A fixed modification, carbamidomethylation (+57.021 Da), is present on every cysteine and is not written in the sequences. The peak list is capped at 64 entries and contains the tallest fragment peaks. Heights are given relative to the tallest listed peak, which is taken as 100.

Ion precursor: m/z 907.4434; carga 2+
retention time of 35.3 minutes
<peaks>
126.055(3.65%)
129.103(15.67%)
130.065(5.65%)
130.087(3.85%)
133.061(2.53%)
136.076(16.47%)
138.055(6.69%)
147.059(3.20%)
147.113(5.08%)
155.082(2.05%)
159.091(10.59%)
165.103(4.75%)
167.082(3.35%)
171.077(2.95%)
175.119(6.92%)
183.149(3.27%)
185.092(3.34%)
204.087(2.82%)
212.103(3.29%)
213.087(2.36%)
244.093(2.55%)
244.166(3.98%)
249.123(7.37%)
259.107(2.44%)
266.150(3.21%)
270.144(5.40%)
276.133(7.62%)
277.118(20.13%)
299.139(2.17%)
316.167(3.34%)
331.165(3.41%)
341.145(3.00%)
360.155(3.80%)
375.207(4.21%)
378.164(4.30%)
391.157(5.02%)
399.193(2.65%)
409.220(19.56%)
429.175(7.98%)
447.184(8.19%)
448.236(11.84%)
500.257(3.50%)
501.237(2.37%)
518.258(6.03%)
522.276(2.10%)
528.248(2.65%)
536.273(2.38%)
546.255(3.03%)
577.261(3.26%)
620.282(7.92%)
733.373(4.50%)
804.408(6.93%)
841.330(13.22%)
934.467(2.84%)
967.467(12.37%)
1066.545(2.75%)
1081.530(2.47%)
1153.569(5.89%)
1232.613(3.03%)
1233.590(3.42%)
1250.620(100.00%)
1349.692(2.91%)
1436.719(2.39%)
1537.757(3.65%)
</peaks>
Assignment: FQDLSAAYEVLSNDNK
Confidence in the match: 90%
Could also be: none found
Calculated monoisotopic mass: 1812.8530 Da; Share of listed intensity explained: 14%; Bond coverage: 5 of 15; Protein match: DnaJ homolog dnj-20 (M514_01959, A0A085NJE8); Residues: 120-135; Species: Trichuris suis; Neutral mass: 1812.872 Da; Order not fixed by the main ion series: F1-Q2, L4-A7, Y8-L11, S12-N15
Fragment assignments:
129.103 → y1-H2O+
130.087 → y1-NH3+
136.076 → immonium Y
147.113 → y1+
259.107 → b2-NH3+
276.133 → b2+
391.157 → b3+
577.261 → y5+
1081.530 → y9+
Likely co-fragmented peptide: FQTSVPSVYAIGDCIR [z=2] - y1+ 175.119, y3+ 448.236, y5+ 620.282, y7+ 804.408, y8+ 967.467, y10+ 1153.569, y11+ 1250.620, y12+ 1349.692, y13+ 1436.719

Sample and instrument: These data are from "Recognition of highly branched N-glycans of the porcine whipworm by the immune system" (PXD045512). The sample was prepared from Trichuris suis. The study characterises N-glycans of the porcine whipworm Trichuris suis and tests their recognition by lectins, C-reactive protein and infected pig sera using a natural glycan microarray. The deposited LC-MS/MS run is a proteomic identification of a selected SDS-PAGE gel band from worm material. SDS-PAGE band excised, reduced, alkylated, in-gel trypsin digestion; nano-LC on Acclaim PepMap C18 (25 cm) with acetonitrile/formic acid gradient; Q Exactive HF Orbitrap, positive mode, top-10 HCD data-dependent acquisition. Digestion of the proteins employed trypsin.